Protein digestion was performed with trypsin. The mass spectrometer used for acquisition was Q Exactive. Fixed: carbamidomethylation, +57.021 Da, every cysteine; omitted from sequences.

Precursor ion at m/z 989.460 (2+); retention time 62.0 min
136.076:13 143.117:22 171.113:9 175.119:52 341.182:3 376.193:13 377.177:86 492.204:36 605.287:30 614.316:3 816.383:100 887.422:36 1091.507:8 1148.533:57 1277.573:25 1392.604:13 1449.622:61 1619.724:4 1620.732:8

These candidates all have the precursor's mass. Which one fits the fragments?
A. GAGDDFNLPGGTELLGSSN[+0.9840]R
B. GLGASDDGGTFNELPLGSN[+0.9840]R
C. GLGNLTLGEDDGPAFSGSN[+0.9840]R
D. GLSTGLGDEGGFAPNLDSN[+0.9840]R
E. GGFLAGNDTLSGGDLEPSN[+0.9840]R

Answer: D (GLSTGLGDEGGFAPNLDSN[+0.9840]R).

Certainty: 98%
Peak annotations: 816.383 = y7; 377.177 = y3; 1449.622 = y14; 1148.533 = y11; 175.119 = y1; 492.204 = y4; 605.287 = y5; 1277.573 = y12; 143.117 = a2; 1392.604 = y13; 171.113 = b2; 1091.507 = b12; 1620.732 = y16 isotope; 1619.724 = y16; 341.182 = b4-H2O